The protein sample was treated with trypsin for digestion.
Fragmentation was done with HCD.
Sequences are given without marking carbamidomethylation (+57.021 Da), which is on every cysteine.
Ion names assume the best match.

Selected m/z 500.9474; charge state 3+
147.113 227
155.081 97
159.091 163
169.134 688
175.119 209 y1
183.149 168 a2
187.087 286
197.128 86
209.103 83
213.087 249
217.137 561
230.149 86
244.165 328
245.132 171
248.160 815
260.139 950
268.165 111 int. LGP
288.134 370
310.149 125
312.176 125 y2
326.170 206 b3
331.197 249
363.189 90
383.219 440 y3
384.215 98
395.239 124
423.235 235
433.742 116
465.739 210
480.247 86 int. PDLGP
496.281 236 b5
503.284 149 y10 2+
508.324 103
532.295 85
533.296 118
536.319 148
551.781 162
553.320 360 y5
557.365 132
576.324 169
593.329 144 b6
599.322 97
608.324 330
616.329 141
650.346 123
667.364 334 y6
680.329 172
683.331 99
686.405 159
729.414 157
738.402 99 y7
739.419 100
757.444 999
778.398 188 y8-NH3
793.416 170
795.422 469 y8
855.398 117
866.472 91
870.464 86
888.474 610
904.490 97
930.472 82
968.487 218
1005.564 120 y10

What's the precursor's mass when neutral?
Neutral mass: 1499.820 Da; formula: (m/z − 1.00728) × 3.

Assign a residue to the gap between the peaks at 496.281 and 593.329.
Taking the difference yields 97.048, in agreement with proline (P), residue mass 97.053.

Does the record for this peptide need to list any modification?
Nope.

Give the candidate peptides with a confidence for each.
* LPDLGPIGANGLAHR (confidence 99%)
Likely interfering peptide: TWLTAHIM(ox)GIDTK, 3+, precursor 501.59. Ions: y1 147.113, y2 248.160, b2 288.134, y3 363.189, y5 533.296, y6 680.329, y7 793.416, y8 930.472